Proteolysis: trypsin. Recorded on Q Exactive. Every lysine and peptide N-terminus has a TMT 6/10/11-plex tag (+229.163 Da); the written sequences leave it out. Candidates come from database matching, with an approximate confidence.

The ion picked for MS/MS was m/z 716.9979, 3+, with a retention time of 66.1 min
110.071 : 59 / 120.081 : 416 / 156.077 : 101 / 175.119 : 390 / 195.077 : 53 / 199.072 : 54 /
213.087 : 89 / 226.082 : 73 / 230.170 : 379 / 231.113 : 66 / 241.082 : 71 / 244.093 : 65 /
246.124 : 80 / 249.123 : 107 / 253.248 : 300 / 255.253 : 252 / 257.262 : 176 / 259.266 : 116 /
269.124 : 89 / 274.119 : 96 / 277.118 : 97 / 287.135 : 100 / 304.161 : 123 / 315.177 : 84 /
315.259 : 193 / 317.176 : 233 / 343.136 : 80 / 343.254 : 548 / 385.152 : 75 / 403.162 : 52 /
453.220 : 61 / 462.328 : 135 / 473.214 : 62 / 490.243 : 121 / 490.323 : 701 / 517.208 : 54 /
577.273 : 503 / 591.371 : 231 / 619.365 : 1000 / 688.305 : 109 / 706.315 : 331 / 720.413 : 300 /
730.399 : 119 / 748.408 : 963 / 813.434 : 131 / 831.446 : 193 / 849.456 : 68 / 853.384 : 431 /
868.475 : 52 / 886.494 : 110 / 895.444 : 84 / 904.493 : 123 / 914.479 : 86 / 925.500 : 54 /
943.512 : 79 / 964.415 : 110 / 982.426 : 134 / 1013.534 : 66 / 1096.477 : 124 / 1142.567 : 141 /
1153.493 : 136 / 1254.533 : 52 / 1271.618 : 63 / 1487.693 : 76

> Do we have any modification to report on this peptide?
Yes, this peptide has oxidation on M5.

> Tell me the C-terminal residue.
Residue: arginine (R).

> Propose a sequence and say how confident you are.
LFEEM(+15.99)TGNEFESWER
How sure: high
Next best: none found

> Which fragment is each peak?
immonium F at 120.081; y1 at 175.119; int(NE-H2O) at 226.082; tag ion at 230.170; int(NE) at 244.093; int(SW-CO) at 246.124; int(FE-CO) at 249.123; int(SW) at 274.119; int(FE) at 277.118; y2-NH3 at 287.135; y2 at 304.161; a1 at 315.259; b1 at 343.254; int(ESW-H2O) at 385.152; int(ESW) at 403.162; a2 at 462.328; y3-NH3 at 473.214; y3 at 490.243; b2 at 490.323; y4 at 577.273; a3 at 591.371; b3 at 619.365; y5-H2O at 688.305; y5 at 706.315; a4 at 720.413; b4-H2O at 730.399; b4 at 748.408; b5-CH4SO at 831.446; y6 at 853.384; b5 at 895.444; y7-H2O at 964.415; y7 at 982.426; y8 at 1096.477; y9 at 1153.493; y10 at 1254.533